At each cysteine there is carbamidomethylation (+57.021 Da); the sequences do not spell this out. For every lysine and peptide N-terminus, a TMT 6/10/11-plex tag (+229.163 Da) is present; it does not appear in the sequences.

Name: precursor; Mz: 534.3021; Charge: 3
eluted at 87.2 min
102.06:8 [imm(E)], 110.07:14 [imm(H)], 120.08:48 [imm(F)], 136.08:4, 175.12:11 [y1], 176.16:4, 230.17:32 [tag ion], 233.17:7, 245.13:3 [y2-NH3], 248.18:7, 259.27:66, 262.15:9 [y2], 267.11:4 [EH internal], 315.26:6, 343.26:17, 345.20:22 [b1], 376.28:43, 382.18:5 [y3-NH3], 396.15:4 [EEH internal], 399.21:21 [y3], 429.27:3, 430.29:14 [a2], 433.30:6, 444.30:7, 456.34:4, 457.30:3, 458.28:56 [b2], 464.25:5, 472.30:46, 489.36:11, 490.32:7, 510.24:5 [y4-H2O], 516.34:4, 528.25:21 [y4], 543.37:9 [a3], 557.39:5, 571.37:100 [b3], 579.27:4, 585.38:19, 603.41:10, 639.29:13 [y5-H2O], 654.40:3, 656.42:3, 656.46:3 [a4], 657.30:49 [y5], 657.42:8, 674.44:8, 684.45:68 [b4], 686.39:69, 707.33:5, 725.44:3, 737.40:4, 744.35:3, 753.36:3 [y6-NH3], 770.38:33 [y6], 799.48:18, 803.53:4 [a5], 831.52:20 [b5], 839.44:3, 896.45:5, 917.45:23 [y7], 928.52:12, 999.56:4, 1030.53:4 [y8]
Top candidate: DILLFIEEHSR, 99%
Mods: only the fixed ones; Formula: C70[13C]4H118N17[15N]O21; Precursor error: +1.3 ppm; Share of listed intensity explained: 58%; Bond coverage: 10 of 10; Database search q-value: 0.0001; Observed mass: 1599.884 Da

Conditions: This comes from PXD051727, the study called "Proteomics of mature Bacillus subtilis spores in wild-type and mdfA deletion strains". Taxonomy: Bacillus subtilis PY79. Experimental condition: strain: PY79; material: mature spores; extract: high pH reversed-phase peptide fraction; fraction: 4. Cleaved with trypsin. MS used: Orbitrap Fusion.